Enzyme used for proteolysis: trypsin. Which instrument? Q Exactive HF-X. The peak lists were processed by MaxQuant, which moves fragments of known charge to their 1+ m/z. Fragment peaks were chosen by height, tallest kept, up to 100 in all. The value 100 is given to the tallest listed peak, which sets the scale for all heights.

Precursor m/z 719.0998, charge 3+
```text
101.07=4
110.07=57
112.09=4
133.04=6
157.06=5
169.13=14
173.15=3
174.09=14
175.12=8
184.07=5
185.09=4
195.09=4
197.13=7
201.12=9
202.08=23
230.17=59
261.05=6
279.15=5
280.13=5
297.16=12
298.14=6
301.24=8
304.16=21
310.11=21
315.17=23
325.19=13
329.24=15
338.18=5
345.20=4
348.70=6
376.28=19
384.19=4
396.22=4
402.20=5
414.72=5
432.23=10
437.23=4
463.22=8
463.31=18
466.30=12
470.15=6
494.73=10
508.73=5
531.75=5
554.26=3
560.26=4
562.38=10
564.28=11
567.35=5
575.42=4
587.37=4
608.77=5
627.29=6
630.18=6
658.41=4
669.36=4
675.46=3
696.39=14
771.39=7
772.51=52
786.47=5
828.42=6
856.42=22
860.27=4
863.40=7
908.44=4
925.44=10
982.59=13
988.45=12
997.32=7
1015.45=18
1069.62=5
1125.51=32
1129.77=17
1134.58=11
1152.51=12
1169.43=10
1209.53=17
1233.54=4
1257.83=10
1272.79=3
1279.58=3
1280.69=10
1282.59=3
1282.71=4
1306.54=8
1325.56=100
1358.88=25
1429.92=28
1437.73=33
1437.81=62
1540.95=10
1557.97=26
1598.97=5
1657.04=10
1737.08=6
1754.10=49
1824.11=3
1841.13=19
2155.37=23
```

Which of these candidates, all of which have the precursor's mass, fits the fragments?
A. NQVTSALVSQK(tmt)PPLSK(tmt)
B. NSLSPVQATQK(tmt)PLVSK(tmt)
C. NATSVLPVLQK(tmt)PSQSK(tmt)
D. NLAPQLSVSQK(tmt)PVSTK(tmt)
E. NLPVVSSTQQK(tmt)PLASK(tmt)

Candidate B.

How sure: firm
Peak labels: Imm-Q 101.07, a2 174.09, b2-H2O 184.07, b2 202.08, whole tag 230.17, b3-H2O 297.16, b3-NH3 298.14, b3 315.17, internal-PVQ 325.19, y1 376.28, b4-H2O 384.19, internal-PVQA 396.22, b4 402.20, y2 463.31, y3 562.38, internal-TQK(tmt) 587.37, internal-ATQK(tmt) 658.41, y4 675.46, y5 772.51, y6 1129.77, y7 1257.83, y8 1358.88, y9 1429.92, y10-NH3 1540.95, y10 1557.97, y11 1657.04, y12-NH3 1737.08, y12 1754.10, y13-NH3 1824.11, y13 1841.13